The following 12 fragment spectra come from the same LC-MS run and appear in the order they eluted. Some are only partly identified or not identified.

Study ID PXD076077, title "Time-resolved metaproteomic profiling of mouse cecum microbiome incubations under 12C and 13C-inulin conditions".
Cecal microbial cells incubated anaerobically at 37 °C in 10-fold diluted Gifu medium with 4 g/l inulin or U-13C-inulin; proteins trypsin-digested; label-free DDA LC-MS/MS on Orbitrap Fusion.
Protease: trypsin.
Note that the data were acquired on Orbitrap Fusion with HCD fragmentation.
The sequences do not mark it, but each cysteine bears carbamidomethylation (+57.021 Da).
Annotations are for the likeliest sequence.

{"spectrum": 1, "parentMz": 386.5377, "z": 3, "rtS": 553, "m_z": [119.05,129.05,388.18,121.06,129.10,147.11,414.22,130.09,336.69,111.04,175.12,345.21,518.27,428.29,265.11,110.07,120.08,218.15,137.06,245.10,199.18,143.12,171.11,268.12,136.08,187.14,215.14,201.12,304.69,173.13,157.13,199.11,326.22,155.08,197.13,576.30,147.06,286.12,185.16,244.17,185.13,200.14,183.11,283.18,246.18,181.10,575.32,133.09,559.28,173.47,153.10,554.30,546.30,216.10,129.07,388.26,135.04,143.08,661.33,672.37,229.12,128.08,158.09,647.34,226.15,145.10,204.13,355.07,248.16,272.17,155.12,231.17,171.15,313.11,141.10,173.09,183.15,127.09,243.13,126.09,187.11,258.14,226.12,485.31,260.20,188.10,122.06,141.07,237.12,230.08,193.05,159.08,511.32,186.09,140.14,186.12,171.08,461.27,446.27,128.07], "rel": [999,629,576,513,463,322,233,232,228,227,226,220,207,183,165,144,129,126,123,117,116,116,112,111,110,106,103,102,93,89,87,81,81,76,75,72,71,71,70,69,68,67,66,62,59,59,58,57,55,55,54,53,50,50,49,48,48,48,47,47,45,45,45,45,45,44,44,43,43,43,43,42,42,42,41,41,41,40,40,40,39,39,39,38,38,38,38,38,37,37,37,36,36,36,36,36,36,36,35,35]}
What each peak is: {"147.11": "y1 +K", "246.18": "y2 +V", "461.27": "y4 +NT", "576.30": "y5 +D", "647.34": "y6 +A", "226.15": "b2 +KP", "283.18": "b3 +G", "414.22": "b4 +M", "129.10": "y1-H2O", "130.09": "y1-NH3", "133.09": "b3-H2O^2"}
Likeliest peptide: KPGMPADNTVK - good, 90%

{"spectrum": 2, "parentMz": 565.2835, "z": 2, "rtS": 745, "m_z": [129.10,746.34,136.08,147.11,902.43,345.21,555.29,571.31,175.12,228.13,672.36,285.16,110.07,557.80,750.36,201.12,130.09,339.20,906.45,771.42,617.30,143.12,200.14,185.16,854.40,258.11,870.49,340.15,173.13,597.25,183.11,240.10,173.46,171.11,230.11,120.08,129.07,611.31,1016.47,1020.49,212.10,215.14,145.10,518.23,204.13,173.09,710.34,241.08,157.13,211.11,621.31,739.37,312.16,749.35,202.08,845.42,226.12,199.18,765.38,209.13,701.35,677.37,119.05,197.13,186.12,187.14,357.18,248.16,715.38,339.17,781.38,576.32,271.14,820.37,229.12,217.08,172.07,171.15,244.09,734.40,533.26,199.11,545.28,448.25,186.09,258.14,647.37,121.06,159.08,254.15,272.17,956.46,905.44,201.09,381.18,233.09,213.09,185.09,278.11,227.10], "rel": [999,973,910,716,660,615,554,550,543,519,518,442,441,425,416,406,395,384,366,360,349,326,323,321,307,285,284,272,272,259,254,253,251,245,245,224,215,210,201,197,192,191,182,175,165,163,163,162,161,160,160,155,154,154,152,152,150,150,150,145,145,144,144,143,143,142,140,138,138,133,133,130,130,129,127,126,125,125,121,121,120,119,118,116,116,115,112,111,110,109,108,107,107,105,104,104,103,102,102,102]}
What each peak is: {"175.12": "y1 +R", "518.23": "y4 +NND", "617.30": "y5 +V", "746.34": "y6 +E", "845.42": "y7 +V", "902.43": "y8 +G", "1016.47": "y9 +N", "228.13": "b2 +IN", "285.16": "b3 +G", "211.11": "b2-NH3", "200.14": "a2"}
Likeliest peptide: INGVEVNNDR - firm, 98%
Probably mixed in: QEVVTPEPTK, charge 2, m/z 564.30; its peaks: y1 147.11, y2 248.16, b2 258.11, y3 345.21, b3 357.18, y5 571.31, y6 672.36, y7 771.42, y8 870.49

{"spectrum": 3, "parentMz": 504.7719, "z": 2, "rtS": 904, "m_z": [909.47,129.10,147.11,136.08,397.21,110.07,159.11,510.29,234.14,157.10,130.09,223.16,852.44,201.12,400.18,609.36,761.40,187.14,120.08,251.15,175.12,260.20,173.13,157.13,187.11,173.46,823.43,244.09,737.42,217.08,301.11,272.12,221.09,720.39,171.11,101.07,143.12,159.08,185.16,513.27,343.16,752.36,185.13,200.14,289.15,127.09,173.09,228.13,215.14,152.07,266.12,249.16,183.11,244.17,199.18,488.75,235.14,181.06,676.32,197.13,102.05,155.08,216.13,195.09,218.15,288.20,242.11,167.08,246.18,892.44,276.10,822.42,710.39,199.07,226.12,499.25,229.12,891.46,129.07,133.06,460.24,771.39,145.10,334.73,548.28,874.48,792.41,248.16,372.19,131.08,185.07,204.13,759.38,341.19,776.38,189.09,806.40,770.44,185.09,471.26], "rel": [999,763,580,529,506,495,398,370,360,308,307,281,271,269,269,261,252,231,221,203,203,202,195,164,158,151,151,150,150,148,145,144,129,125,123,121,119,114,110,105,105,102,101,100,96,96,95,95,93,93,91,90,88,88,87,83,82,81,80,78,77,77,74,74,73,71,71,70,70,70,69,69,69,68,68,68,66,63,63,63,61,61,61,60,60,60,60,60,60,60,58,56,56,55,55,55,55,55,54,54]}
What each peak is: {"147.11": "y1 +K", "260.20": "y2 +L", "510.29": "y4 +SY", "737.42": "y6 +IN", "852.44": "y7 +D", "909.47": "y8 +G", "157.10": "b2 +VG", "272.12": "b3 +D", "499.25": "b5 +IN", "130.09": "y1-NH3", "720.39": "y6-NH3", "891.46": "y8-H2O", "892.44": "y8-NH3", "129.10": "a2", "471.26": "a5", "343.16": "internal-DIN", "400.18": "internal-GDIN", "136.08": "Imm-Y"}
Likeliest peptide: VGDINSYLK - tentative, 40%; or VGDINSYIK - tentative, 40%; or other - speculative, 20%
Mass alone cannot separate the I and L versions.

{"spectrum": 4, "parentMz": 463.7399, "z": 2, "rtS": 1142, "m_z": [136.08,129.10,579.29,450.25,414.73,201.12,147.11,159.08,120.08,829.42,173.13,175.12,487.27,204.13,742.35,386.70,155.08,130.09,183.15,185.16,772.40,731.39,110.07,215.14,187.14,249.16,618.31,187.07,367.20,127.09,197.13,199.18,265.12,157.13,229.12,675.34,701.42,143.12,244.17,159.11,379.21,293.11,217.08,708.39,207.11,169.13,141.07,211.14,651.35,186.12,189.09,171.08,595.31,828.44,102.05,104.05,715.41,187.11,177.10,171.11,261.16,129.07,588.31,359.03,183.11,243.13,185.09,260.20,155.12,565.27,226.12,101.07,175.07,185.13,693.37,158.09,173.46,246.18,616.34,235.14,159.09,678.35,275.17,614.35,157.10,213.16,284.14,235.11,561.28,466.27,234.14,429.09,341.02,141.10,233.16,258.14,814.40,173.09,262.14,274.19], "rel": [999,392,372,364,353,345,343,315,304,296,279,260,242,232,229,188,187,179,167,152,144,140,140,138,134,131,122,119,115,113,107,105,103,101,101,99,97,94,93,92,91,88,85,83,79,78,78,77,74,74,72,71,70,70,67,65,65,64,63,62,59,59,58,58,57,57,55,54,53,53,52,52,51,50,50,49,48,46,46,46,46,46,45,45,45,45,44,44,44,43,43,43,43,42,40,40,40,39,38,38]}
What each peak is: no ion series assigned
Likeliest peptide: unknown

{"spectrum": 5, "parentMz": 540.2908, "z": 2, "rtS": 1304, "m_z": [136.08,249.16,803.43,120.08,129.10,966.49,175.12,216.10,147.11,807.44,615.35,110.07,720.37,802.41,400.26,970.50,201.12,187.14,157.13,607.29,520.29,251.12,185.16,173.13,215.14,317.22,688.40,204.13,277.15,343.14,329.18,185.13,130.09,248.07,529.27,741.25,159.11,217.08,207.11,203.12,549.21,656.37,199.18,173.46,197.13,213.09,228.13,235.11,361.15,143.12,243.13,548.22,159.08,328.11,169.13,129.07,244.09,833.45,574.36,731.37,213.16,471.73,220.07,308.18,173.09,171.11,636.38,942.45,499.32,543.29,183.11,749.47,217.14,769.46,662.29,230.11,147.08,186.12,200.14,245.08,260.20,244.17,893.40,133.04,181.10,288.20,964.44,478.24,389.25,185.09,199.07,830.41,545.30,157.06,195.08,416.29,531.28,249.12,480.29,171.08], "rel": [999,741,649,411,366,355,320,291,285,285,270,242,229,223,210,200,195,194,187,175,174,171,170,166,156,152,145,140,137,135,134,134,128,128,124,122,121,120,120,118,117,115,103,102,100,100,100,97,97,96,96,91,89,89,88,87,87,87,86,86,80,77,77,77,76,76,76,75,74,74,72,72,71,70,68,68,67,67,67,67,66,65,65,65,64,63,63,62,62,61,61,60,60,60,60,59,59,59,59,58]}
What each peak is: {"147.11": "y1 +K", "260.20": "y2 +L", "317.22": "y3 +G", "416.29": "y4 +V", "574.36": "y6 +GT", "688.40": "y7 +N", "803.43": "y8 +D", "966.49": "y9 +Y", "277.15": "b2 +IY", "129.10": "y1-H2O", "130.09": "y1-NH3", "499.32": "y5-H2O", "249.16": "a2", "531.28": "parent-H2O^2", "136.08": "Imm-Y"}
Likeliest peptide: IYDNGTVGLK - firm, 98%

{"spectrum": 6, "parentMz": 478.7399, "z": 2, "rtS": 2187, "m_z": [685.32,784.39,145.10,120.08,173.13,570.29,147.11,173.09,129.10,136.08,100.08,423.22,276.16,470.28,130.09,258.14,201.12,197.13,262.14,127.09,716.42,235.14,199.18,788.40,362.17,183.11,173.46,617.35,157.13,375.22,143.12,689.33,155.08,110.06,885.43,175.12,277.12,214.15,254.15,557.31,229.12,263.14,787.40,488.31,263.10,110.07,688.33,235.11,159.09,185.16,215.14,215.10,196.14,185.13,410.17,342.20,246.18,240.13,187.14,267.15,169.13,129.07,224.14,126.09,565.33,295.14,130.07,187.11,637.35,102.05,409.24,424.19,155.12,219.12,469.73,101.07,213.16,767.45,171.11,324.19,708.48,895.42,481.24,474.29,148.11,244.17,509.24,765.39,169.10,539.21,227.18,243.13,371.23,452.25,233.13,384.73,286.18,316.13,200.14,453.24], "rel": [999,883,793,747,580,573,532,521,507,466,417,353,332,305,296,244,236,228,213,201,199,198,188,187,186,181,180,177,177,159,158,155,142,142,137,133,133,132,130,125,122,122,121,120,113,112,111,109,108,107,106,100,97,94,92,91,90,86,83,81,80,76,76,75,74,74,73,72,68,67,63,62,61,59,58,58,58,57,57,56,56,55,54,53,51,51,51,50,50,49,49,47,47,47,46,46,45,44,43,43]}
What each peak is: {"147.11": "y1 +K", "276.16": "y2 +E", "423.22": "y3 +F", "570.29": "y4 +F", "685.32": "y5 +D", "784.39": "y6 +V", "885.43": "y7 +T", "173.09": "b2 +AT", "129.10": "y1-H2O", "130.09": "y1-NH3", "258.14": "y2-H2O", "155.08": "b2-H2O", "254.15": "b3-H2O", "145.10": "a2", "244.17": "a3", "469.73": "parent-H2O^2", "362.17": "internal-VDF", "410.17": "internal-DFF", "424.19": "internal-FFE", "509.24": "internal-VDFF", "539.21": "internal-DFFE", "102.05": "Imm-E", "120.08": "Imm-F"}
Likeliest peptide: ATVDFFEK - firm, 99%

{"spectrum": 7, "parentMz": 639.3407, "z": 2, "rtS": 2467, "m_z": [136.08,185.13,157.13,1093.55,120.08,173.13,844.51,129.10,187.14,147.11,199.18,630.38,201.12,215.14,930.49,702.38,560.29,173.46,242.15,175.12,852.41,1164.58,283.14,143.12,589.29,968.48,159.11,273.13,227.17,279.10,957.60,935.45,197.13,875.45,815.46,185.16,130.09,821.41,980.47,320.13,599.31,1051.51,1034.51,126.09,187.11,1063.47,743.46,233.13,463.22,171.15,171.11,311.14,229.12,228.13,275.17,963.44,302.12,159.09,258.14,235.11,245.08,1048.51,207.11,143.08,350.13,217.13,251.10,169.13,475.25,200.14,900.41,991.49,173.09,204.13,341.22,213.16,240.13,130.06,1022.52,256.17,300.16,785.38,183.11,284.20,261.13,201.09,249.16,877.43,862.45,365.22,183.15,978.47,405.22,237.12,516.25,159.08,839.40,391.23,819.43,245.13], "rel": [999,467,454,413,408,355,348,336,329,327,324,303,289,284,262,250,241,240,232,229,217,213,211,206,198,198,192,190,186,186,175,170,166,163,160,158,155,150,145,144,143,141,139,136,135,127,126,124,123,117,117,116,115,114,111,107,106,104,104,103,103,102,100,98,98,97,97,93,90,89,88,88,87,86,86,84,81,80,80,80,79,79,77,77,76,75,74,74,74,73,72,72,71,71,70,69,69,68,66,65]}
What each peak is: no ion series assigned
Likeliest peptide: unknown

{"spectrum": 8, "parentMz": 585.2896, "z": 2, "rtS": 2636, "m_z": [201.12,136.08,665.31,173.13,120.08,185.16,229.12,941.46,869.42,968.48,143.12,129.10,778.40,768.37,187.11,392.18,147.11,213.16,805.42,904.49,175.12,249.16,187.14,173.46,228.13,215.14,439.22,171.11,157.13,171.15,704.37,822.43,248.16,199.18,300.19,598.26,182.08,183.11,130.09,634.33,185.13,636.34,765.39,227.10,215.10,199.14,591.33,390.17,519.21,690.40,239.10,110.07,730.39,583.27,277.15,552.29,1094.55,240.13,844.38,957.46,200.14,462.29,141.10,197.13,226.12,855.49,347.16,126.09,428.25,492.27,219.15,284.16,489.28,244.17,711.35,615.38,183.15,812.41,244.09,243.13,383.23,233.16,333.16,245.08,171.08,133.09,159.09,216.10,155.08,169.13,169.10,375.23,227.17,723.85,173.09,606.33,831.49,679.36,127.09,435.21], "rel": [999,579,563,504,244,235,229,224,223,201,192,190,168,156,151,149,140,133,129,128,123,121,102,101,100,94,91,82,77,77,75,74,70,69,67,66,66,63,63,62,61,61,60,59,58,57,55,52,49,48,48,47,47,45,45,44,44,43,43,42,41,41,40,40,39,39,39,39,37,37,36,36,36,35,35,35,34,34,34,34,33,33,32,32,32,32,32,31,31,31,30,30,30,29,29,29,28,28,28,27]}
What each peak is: no ion series assigned
Likeliest peptide: not identified
Seems to contain ions of: TVVTGIEM[+15.9949]FR, charge 2, m/z 584.81; its peaks: y1 175.12, b2 201.12, b3 300.19, y4 598.26, y5 711.35, y6 768.37, y7 869.42, y8 968.48

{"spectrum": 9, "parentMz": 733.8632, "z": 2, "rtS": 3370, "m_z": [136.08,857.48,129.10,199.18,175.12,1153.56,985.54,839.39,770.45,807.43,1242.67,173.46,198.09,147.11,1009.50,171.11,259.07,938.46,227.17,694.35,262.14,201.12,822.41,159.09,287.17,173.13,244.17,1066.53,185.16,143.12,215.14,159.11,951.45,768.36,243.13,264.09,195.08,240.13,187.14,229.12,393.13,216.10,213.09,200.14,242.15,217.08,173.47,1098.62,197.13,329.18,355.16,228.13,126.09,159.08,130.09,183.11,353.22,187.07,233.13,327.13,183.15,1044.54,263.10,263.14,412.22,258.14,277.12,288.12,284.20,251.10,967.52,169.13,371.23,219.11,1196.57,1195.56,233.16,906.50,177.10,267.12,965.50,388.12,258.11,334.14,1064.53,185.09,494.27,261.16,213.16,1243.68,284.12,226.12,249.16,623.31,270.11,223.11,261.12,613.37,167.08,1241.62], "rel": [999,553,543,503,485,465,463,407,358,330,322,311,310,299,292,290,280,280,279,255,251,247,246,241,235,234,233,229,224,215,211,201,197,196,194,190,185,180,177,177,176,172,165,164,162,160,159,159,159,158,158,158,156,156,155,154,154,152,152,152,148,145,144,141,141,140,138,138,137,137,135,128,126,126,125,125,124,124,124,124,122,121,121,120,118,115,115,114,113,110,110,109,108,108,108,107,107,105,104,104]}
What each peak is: {"147.11": "y1 +K", "262.14": "y2 +D", "768.36": "y6", "839.39": "y7 +A", "938.46": "y8 +V", "1009.50": "y9 +A", "1195.56": "y11 +GE", "171.11": "b2 +LG", "329.18": "b4 +TG", "129.10": "y1-H2O", "130.09": "y1-NH3", "143.12": "a2", "244.17": "a3", "1196.57": "y11 iso1"}
Likeliest peptide: LGTGEAVAFDMIDK - good, 90%

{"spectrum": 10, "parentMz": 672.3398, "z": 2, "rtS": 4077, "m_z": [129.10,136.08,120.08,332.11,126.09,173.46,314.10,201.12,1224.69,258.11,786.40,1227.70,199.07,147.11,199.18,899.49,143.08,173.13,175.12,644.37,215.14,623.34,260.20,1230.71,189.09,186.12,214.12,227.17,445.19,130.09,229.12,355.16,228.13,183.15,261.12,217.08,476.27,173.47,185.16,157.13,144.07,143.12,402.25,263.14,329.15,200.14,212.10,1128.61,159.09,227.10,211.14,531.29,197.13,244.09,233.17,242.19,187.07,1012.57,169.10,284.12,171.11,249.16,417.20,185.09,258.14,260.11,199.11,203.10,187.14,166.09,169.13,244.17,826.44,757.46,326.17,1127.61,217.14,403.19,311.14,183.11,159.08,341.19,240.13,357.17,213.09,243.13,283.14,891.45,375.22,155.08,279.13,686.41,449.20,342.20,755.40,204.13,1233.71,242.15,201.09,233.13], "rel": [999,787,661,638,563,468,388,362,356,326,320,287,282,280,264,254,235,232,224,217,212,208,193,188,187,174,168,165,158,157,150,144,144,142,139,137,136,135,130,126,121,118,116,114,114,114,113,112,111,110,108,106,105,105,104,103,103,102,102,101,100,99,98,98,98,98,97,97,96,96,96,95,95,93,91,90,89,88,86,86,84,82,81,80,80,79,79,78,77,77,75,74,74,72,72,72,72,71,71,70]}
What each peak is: no ion series assigned
Likeliest peptide: unidentified

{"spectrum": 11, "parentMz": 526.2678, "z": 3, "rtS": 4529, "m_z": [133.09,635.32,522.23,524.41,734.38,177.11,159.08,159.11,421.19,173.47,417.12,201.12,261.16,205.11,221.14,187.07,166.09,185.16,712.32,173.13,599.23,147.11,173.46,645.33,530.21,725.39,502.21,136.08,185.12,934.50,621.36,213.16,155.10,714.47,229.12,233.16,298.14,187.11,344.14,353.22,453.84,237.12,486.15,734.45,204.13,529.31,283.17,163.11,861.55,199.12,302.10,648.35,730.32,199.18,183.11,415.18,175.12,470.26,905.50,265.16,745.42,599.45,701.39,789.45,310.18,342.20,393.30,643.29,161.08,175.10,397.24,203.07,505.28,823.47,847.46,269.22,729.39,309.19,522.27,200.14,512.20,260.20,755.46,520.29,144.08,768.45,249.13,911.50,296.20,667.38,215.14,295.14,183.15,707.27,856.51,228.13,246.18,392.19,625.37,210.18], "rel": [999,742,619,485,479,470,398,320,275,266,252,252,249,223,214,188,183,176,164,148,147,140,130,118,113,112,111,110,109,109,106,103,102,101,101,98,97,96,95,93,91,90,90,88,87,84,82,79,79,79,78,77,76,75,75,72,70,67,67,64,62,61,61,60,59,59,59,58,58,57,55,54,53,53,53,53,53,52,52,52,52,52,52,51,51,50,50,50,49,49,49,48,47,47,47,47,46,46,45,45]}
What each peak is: {"147.11": "y1 +K", "204.13": "y2 +G", "934.50": "y9", "187.07": "b2 +AD", "302.10": "b3 +D", "415.18": "b4 +I", "530.21": "b5 +D", "643.29": "b6 +L", "187.11": "y2-NH3", "512.20": "b5-H2O", "159.08": "a2", "502.21": "a5"}
Likeliest peptide: ADDIDLVVCLTASGK - tentative, 50%; or other - tentative, 50%

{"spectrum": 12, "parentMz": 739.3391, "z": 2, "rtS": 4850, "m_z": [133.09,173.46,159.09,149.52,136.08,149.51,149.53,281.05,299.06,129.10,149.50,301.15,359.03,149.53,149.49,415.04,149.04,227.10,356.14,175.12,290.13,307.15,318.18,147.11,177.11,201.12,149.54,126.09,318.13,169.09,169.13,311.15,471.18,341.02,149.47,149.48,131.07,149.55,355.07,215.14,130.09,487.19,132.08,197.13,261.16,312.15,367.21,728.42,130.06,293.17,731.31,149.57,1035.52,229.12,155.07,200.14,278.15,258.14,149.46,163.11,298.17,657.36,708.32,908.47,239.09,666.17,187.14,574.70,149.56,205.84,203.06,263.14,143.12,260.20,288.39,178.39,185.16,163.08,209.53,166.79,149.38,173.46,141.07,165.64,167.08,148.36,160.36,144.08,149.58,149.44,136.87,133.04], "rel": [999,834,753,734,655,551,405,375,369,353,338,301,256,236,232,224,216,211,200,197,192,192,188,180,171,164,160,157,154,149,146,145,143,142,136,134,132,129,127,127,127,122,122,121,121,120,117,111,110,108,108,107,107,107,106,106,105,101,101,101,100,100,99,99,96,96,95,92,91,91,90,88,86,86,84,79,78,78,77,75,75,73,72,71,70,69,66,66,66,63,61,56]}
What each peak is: no ion series assigned
Likeliest peptide: unassigned